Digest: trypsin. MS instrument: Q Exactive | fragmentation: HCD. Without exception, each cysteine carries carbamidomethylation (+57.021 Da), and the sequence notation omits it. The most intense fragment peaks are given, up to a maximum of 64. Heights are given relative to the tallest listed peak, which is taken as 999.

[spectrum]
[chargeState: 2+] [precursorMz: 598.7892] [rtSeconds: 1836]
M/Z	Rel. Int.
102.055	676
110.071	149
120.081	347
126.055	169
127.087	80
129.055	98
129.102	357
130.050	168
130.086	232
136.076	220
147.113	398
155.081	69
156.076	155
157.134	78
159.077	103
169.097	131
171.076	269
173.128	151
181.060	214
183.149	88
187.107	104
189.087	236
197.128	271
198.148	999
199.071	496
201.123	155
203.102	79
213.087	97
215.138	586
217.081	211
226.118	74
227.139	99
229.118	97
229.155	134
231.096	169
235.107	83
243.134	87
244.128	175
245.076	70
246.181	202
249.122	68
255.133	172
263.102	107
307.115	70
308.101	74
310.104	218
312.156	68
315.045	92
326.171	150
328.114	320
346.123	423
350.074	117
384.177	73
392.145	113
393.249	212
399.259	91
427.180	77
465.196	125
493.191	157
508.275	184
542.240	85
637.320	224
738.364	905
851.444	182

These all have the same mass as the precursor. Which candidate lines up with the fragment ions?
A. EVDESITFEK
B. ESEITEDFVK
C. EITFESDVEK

B = ESEITEDFVK. b and y ions that find a matching peak: 2 for A, 9 for B and 2 for C.

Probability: 0.99
Annotated peaks: 147.113 (y1), 246.181 (y2), 393.249 (y3), 508.275 (y4), 637.320 (y5), 738.364 (y6), 851.444 (y7), 217.081 (b2), 346.123 (b3), 129.102 (y1-H2O), 130.086 (y1-NH3), 229.155 (y2-NH3), 199.071 (b2-H2O), 328.114 (b3-H2O), 542.240 (b5-H2O), 102.055 (a1), 189.087 (a2), 197.128 (int. IT-H2O), 203.102 (int. TE-CO), 213.087 (int. TE-H2O), 215.138 (int. IT), 231.096 (int. TE), 235.107 (int. DF-CO), 243.134 (int. EI), 245.076 (int. ED), 263.102 (int. DF), 392.145 (int. EDF), 493.191 (int. TEDF), 120.081 (Imm-F)